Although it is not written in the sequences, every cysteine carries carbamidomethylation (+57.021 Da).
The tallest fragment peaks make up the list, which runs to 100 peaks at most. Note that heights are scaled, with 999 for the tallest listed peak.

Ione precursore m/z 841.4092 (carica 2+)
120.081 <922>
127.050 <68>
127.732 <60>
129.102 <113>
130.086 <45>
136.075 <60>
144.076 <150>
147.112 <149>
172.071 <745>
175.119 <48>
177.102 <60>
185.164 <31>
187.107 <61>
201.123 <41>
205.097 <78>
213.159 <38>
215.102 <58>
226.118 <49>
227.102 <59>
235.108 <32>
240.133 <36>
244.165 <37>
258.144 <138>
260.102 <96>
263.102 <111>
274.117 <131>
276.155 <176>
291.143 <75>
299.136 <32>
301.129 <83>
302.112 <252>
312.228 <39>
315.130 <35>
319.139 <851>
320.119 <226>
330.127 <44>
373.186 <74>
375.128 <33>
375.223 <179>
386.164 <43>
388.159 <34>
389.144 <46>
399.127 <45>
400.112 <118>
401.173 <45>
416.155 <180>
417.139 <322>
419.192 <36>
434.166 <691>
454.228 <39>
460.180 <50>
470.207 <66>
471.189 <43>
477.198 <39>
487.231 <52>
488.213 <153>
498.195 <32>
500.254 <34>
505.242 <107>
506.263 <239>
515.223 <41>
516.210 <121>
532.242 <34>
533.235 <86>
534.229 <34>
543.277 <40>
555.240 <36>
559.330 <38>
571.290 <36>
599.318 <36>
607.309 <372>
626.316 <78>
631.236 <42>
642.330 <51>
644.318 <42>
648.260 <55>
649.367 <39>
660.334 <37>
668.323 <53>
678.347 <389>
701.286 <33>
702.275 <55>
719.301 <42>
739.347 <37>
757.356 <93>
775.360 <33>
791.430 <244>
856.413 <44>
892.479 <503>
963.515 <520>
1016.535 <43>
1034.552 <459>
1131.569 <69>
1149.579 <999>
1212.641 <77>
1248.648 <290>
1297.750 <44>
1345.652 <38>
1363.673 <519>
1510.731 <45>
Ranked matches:
1. NGFDVDAATLATMVEK (almost certain, 99%)
PTMs: none
Elemental formula: C72H116N18O26S
Mass error: +0.6 ppm
Share of listed intensity explained: 79%
Cleavages seen: 14 of 15
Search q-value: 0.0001
Neutral mass: 1680.804 Da
What each peak is: {"y11": 1149.579, "immonium F": 120.081, "b3": 319.139, "b2": 172.071, "b4": 434.166, "y9": 963.515, "y13": 1363.673, "y8": 892.479, "y10": 1034.552, "y6": 678.347, "y5": 607.309, "b4-NH3": 417.139, "y12": 1248.648, "b3-NH3": 302.112, "y7": 791.430, "y4": 506.263, "b4-H2O": 416.155, "y3": 375.223, "y2": 276.155, "a2": 144.076, "y1": 147.112, "y2-H2O": 258.144, "b5-NH3": 516.210, "y1-H2O": 129.102, "internal-FD": 263.102, "a5": 505.242, "b5": 533.235, "b3-H2O": 301.129, "internal-GF": 205.097, "a3": 291.143, "y11-H2O": 1131.569, "internal-DV-CO": 187.107, "internal-GF-CO": 177.102, "internal-DV": 215.102, "b6": 648.260, "b7-NH3": 702.275, "y14": 1510.731, "y1-NH3": 130.086, "internal-DVD": 330.127, "y10-H2O": 1016.535, "b6-NH3": 631.236, "b7": 719.301, "b5-H2O": 515.223, "internal-FDVD": 477.198, "y13-H2O": 1345.652, "y6-H2O": 660.334, "internal-GFDV": 419.192, "b7-H2O": 701.286, "internal-FD-CO": 235.108}

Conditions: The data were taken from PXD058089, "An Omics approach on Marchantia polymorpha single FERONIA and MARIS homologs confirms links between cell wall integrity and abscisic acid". This one is from Marchantia polymorpha. Sample conditions: run type: fraction series; material: thallus with rhizoids; pooled conditions: Tak-1, Tak-2, Mpfer-1, Mpmri-1; extract: strong cation exchange fractionation; fraction: SCX fraction 5. The digest was prepared with trypsin. Data were collected with HCD fragmentation on Q Exactive Plus.